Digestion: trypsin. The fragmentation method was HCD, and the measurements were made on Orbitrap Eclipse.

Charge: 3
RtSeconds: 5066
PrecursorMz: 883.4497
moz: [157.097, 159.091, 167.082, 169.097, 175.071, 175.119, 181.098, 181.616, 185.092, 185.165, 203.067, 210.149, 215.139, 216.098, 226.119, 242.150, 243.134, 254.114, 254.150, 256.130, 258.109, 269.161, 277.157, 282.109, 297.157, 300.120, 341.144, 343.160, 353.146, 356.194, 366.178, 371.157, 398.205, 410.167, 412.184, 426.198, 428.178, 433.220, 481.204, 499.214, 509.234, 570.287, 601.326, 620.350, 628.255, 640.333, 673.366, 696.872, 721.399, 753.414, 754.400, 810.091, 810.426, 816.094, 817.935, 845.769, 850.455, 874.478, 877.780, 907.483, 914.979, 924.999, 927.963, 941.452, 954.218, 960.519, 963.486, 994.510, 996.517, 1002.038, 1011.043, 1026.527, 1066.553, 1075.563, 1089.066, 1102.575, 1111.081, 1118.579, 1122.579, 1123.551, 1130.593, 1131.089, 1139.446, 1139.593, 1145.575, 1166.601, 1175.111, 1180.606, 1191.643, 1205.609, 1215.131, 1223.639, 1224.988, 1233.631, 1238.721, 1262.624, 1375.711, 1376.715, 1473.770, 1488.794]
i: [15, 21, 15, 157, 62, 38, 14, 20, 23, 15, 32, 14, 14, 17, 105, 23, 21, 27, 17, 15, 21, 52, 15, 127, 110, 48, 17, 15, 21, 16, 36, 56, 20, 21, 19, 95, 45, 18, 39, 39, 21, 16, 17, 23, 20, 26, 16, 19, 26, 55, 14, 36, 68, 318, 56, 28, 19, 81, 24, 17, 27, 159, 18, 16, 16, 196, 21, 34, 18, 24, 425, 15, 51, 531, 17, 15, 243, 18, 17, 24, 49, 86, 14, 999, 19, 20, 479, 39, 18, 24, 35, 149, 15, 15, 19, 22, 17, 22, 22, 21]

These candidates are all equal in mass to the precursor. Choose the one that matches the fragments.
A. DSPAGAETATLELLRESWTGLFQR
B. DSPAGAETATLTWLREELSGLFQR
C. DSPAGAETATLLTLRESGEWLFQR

Candidate A, DSPAGAETATLELLRESWTGLFQR. Ion types: b and y; matched: 25 for A, 18 for B and 17 for C.

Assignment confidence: very high
Fragment assignments: 157.097 = int SP-CO, 159.091 = Imm-W, 167.082 = int SP-H2O, 169.097 = int PA, 175.071 = a2, 175.119 = y1, 185.092 = int SP, 203.067 = b2, 215.139 = int TL, 226.119 = int PAG, 243.134 = int LE, 256.130 = int SPA, 258.109 = int GAE, 282.109 = b3-H2O, 297.157 = int PAGA, 300.120 = b3, 343.160 = a4, 353.146 = b4-H2O, 371.157 = b4, 410.167 = b5-H2O, 426.198 = int PAGAE, 428.178 = b5, 433.220 = y3-NH3, 481.204 = b6-H2O, 499.214 = b6, 620.350 = y5, 628.255 = b7, 640.333 = y10++, 696.872 = y11++, 721.399 = y6, 753.414 = y12++, 816.094 = y22+++, 817.935 = y13++, 874.478 = y14++, 877.780 = precursor-NH3+++, 907.483 = y7, 924.999 = y15++, 960.519 = y16++, 994.510 = y8, 1002.038 = y17-H2O++, 1011.043 = y17++, 1066.553 = y18-H2O++, 1075.563 = y18++, 1102.575 = y19-NH3++, 1111.081 = y19++, 1123.551 = y9, 1130.593 = y20-H2O++, 1131.089 = y20-NH3++, 1139.593 = y20++, 1166.601 = y21-NH3++, 1175.111 = y21++, 1215.131 = y22-NH3++, 1223.639 = y22++, 1262.624 = y10-NH3, 1375.711 = y11-NH3, 1376.715 = y11-NH3 13C, 1488.794 = y12-NH3